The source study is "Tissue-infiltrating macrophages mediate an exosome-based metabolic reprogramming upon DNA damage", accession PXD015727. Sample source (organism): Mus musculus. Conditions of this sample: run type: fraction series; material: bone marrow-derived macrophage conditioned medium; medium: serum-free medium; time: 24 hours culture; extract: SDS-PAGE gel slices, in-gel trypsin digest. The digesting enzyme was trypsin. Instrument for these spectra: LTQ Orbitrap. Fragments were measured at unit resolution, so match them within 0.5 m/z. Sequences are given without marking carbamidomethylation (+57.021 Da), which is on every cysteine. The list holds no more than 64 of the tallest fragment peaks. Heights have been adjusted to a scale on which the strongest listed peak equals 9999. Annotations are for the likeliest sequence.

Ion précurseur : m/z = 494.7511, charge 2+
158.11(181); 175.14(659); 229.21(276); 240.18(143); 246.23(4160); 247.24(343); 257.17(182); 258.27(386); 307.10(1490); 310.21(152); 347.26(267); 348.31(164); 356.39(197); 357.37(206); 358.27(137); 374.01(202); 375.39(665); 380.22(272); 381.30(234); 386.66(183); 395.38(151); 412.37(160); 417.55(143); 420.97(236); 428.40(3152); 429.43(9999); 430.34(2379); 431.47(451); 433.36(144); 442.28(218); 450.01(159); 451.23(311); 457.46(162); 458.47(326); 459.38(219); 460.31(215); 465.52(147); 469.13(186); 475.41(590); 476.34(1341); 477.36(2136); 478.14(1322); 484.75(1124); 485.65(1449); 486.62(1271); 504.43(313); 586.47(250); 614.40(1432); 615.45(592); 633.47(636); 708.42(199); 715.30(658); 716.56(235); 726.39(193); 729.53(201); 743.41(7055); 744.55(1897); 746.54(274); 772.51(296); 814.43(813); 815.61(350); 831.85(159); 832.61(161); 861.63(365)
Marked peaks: 175.14 = y1 +R, 246.23 = y2 +A, 375.39 = y3 +E, 504.43 = y4 +E, 633.47 = y5 +E, 614.40 = b5, 743.41 = b6 +E, 814.43 = b7 +A, 229.21 = y2-17, 772.51 = y6-17, 586.47 = a5, 485.65 = precursor-18^2+, 744.55 = b6 isotope, 815.61 = b7 isotope
Best candidate: AQREEEAR
Reliability: confident, 99%
PTMs: none
Formula: C38H65N15O16
Intensity explained: 37%
Backbone bonds with an ion: 5 of 7
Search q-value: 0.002
From protein: Hsc70-interacting protein (St13, Q99L47)
Protein's organism: Mus musculus